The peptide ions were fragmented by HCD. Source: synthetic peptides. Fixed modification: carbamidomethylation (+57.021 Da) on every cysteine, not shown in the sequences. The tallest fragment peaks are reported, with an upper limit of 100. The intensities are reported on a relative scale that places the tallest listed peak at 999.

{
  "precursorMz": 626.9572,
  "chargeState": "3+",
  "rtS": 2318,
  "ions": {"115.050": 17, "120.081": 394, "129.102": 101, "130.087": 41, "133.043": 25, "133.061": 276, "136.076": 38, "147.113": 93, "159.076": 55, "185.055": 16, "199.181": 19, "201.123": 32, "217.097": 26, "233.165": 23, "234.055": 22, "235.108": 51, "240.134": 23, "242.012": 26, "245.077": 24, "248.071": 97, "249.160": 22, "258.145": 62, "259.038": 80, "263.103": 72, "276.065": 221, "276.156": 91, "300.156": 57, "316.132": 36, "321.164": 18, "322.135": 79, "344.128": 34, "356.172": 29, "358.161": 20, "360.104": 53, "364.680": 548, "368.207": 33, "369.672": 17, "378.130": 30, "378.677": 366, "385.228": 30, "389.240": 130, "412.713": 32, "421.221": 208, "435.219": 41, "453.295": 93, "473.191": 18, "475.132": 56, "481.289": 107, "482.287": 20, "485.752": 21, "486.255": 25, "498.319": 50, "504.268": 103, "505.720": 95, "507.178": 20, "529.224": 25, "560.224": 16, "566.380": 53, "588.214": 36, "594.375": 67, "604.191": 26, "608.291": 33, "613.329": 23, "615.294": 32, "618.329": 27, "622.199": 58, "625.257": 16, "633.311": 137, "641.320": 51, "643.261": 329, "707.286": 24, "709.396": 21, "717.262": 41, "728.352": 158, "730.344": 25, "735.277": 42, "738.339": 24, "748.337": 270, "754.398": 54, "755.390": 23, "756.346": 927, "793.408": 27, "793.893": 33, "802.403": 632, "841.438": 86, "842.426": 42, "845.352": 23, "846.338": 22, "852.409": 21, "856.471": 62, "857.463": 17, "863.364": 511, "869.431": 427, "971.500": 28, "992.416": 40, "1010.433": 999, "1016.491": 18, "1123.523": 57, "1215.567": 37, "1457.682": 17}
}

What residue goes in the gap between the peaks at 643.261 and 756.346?
Observed 113.085, residue mass 113.084, matched to leucine or isoleucine (L/I).

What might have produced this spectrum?
DCPRNLIFDDEDLEK
Conf.: 99%

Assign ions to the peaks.
Imm-F 120.081
y1-H2O 129.102
y1-NH3 130.087
Imm-C(cam) 133.043
y1 147.113
int. FD-CO 235.108
int. DE 245.077
a2 248.071
y2-H2O 258.145
int. FD 263.103
b2 276.065
y2 276.156
b5++ 322.135
int. EDL 358.161
int. DDE 360.104
int. PRN 368.207
b6-H2O++ 369.672
int. FDD 378.130
b6++ 378.677
y3 389.240
b7++ 435.219
int. DEDL 473.191
int. DDED 475.132
int. PRNL 481.289
y4-H2O 486.255
y4 504.268
y8++ 505.720
b4 529.224
int. PRNLI 594.375
y5-H2O 615.294
b5-H2O 625.257
y5 633.311
b5 643.261
a6 728.352
b6-H2O 738.339
y6 748.337
b6 756.346
y13-NH3++ 793.893
y13++ 802.403
a7 841.438
y7-H2O 845.352
y7-NH3 846.338
b7-NH3 852.409
y7 863.364
b7 869.431
y8-H2O 992.416
y8 1010.433
b8 1016.491
y9 1123.523

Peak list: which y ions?
y1, y2, y3, y4, y5, y6, y7, y8, y9 and y13.

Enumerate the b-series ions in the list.
b2, b4, b5, b6, b7 and b8.

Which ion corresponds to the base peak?
The peak at m/z 1010.433 belongs to y8, i.e. the last 8 residues (FDDEDLEK), charge 1+.